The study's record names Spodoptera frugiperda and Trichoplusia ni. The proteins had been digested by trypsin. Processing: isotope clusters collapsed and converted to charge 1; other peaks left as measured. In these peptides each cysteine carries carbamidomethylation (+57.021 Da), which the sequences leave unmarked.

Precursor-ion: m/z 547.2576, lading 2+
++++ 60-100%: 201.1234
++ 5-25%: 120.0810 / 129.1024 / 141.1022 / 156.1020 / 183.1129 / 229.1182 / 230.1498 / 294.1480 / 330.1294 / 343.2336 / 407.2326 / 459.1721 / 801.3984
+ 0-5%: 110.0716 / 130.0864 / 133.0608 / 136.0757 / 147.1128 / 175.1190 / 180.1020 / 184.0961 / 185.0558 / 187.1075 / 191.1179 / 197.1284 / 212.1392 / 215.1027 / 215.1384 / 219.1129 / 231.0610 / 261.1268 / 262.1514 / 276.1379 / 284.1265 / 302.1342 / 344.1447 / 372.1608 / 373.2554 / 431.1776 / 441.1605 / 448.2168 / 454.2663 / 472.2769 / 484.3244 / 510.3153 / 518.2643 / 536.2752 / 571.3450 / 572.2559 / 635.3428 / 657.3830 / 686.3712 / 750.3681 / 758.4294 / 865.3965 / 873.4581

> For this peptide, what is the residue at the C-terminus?
Lysine, written K.

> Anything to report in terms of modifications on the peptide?
Yes. Mods: oxidation on M8.

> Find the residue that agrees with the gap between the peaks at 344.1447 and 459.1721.
Observed 115.0274, residue mass 115.0269, matched to aspartate (D).

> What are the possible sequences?
DIDDVEIM[Oxidation]K, 0.99

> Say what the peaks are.
201.1234 -> a2 | 294.1480 -> y2 | 459.1721 -> b4 | 801.3984 -> y7-CH4SO | 229.1182 -> b2 | 330.1294 -> DDV internal | 230.1498 -> y2-CH4SO | 407.2326 -> y3 | 129.1024 -> y1-H2O | 343.2336 -> y3-CH4SO | 344.1447 -> b3 | 865.3965 -> y7 | 571.3450 -> y5-CH4SO | 147.1128 -> y1 | 472.2769 -> y4-CH4SO | 686.3712 -> y6-CH4SO | 536.2752 -> y4 | 635.3428 -> y5 | 231.0610 -> DD internal | 276.1379 -> y2-H2O | 130.0864 -> y1-NH3 | 261.1268 -> IM[Oxidation] internal | 750.3681 -> y6 | 215.1027 -> DV internal | 518.2643 -> y4-H2O | 431.1776 -> a4 | 187.1075 -> DV-CO internal | 441.1605 -> b4-H2O

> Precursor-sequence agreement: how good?
Calculated m/z 547.2577 implies an error of -0.2 ppm.

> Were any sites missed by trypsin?
No.

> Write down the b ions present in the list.
b2, b3 and b4.

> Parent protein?
Spectrin beta chain, non-erythrocytic 2 (LOC118267743, A0A9R0DMT1, Spodoptera frugiperda), residues 877 to 885 (not unique: other genes encoding it, 2).